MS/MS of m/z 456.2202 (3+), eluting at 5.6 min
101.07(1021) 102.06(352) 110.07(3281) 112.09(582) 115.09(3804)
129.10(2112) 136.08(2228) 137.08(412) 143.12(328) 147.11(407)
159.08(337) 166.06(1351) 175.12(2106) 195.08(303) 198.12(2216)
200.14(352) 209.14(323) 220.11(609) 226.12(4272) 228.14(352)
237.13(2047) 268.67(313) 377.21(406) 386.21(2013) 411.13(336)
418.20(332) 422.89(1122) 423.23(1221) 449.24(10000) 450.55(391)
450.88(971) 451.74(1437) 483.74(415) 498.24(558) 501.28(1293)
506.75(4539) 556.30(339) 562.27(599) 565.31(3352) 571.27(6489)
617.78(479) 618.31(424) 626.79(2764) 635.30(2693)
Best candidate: PQEN[Deamidated]GSGGPRPGGR
Est. probability: 99%
Elemental formula: C54H87N21O21 | Bond coverage: 7 of 13 | Source protein: DEAD/DEAH box helicase (MXAN_4864, Q1D2V0) | Location: 2-15 | Order not fixed by the main ion series: G5-S6, G7-R10, P11-G13
Fragment assignments: y1 175.12; y4 386.21; y8++ 377.21; y10++ 449.24; y11++ 506.75; y12++ 571.27; y13++ 635.30; b2 226.12; y11-NH3++ 498.24; y12-H2O++ 562.27; y13-NH3++ 626.79; a2 198.12; p-NH3+++ 450.55; imm. Q 101.07; imm. E 102.06; imm. R-NH3 112.09

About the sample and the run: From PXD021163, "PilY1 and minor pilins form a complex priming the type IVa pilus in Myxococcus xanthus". Origin (species): Myxococcus xanthus DK 1622. The sample: strain: DK1622 derivative. Protease for the digest: trypsin. MS/MS acquired on Q Exactive.